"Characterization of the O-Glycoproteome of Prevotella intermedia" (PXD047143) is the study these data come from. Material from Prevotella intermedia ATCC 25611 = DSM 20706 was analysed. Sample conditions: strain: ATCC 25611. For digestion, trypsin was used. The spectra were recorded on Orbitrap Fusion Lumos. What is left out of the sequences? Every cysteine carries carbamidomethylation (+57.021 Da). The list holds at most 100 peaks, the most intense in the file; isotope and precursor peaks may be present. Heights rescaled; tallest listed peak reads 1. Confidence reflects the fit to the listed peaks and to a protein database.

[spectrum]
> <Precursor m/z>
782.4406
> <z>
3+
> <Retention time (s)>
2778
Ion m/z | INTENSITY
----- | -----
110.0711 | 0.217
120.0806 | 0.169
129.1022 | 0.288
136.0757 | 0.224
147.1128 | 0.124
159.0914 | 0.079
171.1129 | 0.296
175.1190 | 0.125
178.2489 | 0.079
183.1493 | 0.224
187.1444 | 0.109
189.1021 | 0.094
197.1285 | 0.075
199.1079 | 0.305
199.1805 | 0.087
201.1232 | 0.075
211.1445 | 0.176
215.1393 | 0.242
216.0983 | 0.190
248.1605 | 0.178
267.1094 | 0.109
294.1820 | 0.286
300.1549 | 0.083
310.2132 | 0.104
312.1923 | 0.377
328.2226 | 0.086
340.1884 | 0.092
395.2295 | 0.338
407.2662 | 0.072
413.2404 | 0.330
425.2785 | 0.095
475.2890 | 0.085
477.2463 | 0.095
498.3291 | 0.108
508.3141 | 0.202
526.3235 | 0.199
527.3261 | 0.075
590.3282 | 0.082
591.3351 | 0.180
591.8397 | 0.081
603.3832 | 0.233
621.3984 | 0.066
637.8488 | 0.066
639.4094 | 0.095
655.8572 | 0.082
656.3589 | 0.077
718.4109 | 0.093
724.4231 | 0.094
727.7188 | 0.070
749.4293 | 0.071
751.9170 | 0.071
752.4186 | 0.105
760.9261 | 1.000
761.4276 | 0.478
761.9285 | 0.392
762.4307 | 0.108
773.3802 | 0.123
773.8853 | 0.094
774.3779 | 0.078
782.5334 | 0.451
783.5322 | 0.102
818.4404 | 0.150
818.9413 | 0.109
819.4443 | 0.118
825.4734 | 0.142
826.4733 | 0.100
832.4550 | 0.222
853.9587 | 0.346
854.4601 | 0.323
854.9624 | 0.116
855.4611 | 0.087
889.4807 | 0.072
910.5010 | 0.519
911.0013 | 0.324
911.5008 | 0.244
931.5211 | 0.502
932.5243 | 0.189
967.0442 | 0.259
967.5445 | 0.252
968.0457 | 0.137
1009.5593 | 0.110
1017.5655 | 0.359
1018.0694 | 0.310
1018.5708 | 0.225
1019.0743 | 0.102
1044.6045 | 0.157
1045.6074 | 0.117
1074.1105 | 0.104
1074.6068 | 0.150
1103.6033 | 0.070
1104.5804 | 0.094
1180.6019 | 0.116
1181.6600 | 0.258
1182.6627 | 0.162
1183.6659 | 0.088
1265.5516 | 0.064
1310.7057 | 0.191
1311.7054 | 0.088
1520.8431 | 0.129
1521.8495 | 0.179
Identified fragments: y1 +K 147.1128, y2 +T 248.1605, y4 +NL 475.2890, y5 +K 603.3832, y6 +D 718.4109, y7 +N 832.4550, y8 +V 931.5211, y9 +I 1044.6045, y10 +H 1181.6600, y10++ 591.3351, y11 +E 1310.7057, y11++ 655.8572, y13 +PI 1520.8431, y13++ 760.9261, y14++ +D 818.4404, y15++ +A 853.9587, y16++ +I 910.5010, y17++ +L 967.0442, y18++ +T 1017.5655, y19++ +L 1074.1105, b2 +TP 199.1079, b3 +L 312.1923, b4 +T 413.2404, b5 +L 526.3235, b6 +I 639.4094, b8 +AD 825.4734, y1-H2O 129.1022, y13-H2O++ 751.9170, y13-NH3++ 752.4186, b3-H2O 294.1820, b4-H2O 395.2295, b5-H2O 508.3141, b6-H2O 621.3984, a2 171.1129, a5 498.3291, internal-PL-CO 183.1493, internal-LT-CO 187.1444, internal-LT-H2O 197.1285, internal-PL 211.1445, internal-LT 215.1393, internal-EH 267.1094, internal-IAD 300.1549, internal-LTL-H2O 310.2132, internal-LTL 328.2226, internal-PIE 340.1884, internal-PLTL 425.2785, internal-PIEH 477.2463, internal-PIEHI 590.3282, H immonium 110.0711, b5 M+1 527.3261, y10++ M+1 591.8397, y11++ M+1 656.3589, y13++ M+1 761.4276, y13++ M+2 761.9285, y13++ M+3 762.4307, y14++ M+1 818.9413, y14++ M+2 819.4443, b8 M+1 826.4733, y15++ M+1 854.4601, y15++ M+2 854.9624, y15++ M+3 855.4611, y16++ M+1 911.0013, y16++ M+2 911.5008, y8 M+1 932.5243, y17++ M+1 967.5445, y17++ M+2 968.0457, y18++ M+1 1018.0694, y18++ M+2 1018.5708, y18++ M+3 1019.0743, y9 M+1 1045.6074, y19++ M+1 1074.6068, y10 M+1 1182.6627, y10 M+2 1183.6659, y11 M+1 1311.7054, y13 M+1 1521.8495
First choice: TPLTLIADPIEHIVNDKNLTK (prob. 0.99)
Molecular formula: C105H177N27O33
Share of listed intensity explained: 84%
Bond coverage: 17 of 20
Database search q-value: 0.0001
Observed mass: 2344.300 Da